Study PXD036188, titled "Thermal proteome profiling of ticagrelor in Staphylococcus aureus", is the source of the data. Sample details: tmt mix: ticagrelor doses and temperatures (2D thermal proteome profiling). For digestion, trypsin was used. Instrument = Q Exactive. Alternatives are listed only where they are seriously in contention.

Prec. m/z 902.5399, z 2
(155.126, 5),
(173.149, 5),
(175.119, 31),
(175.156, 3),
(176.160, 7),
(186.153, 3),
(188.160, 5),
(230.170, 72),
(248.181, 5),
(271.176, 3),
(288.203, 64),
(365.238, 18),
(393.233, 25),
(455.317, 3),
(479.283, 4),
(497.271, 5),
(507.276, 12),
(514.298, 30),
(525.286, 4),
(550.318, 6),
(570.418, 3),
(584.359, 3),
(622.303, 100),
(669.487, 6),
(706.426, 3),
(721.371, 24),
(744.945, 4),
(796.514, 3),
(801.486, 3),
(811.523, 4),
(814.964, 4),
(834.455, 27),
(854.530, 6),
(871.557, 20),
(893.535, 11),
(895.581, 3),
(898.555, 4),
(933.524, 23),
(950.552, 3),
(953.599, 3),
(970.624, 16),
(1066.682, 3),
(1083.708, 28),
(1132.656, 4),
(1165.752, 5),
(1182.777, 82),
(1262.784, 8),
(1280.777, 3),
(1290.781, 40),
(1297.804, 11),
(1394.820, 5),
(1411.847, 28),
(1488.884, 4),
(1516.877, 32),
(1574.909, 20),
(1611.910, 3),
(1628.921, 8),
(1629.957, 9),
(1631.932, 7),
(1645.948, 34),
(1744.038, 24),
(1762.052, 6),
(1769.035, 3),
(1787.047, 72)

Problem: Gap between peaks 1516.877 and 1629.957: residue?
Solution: The interval measures 113.080 and matches leucine or isoleucine (L/I), residue mass 113.084.

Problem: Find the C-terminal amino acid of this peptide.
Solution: The residue is arginine (R).

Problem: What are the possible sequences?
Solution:
#1 (+229.16)-YNDVLVK(+229.16)PEIR: 0.99

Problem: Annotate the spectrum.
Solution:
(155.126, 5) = none,
(173.149, 5) = none,
(175.119, 31) = y1+,
(175.156, 3) = none,
(176.160, 7) = none,
(186.153, 3) = none,
(188.160, 5) = none,
(230.170, 72) = intact tag,
(248.181, 5) = none,
(271.176, 3) = y2-NH3+,
(288.203, 64) = y2+,
(365.238, 18) = a1+,
(393.233, 25) = b1+,
(455.317, 3) = int(K(+229.16)P),
(479.283, 4) = a2+,
(497.271, 5) = y4-NH3+,
(507.276, 12) = b2+,
(514.298, 30) = y4+,
(525.286, 4) = none,
(550.318, 6) = none,
(570.418, 3) = int(LVK(+229.16)),
(584.359, 3) = int(K(+229.16)PE),
(622.303, 100) = b3+,
(669.487, 6) = int(VLVK(+229.16)),
(706.426, 3) = y10++,
(721.371, 24) = b4+,
(744.945, 4) = none,
(796.514, 3) = none,
(801.486, 3) = none,
(811.523, 4) = none,
(814.964, 4) = none,
(834.455, 27) = b5+,
(854.530, 6) = y5-NH3+,
(871.557, 20) = y5+,
(893.535, 11) = precursor-H2O++,
(895.581, 3) = none,
(898.555, 4) = none,
(933.524, 23) = b6+,
(950.552, 3) = none,
(953.599, 3) = y6-NH3+,
(970.624, 16) = y6+,
(1066.682, 3) = y7-NH3+,
(1083.708, 28) = y7+,
(1132.656, 4) = none,
(1165.752, 5) = y8-NH3+,
(1182.777, 82) = y8+,
(1262.784, 8) = a7+,
(1280.777, 3) = y9-NH3+,
(1290.781, 40) = b7+,
(1297.804, 11) = y9+,
(1394.820, 5) = y10-NH3+,
(1411.847, 28) = y10+,
(1488.884, 4) = a9+,
(1516.877, 32) = b9+,
(1574.909, 20) = none,
(1611.910, 3) = none,
(1628.921, 8) = none,
(1629.957, 9) = b10+,
(1631.932, 7) = none,
(1645.948, 34) = none,
(1744.038, 24) = none,
(1762.052, 6) = none,
(1769.035, 3) = none,
(1787.047, 72) = none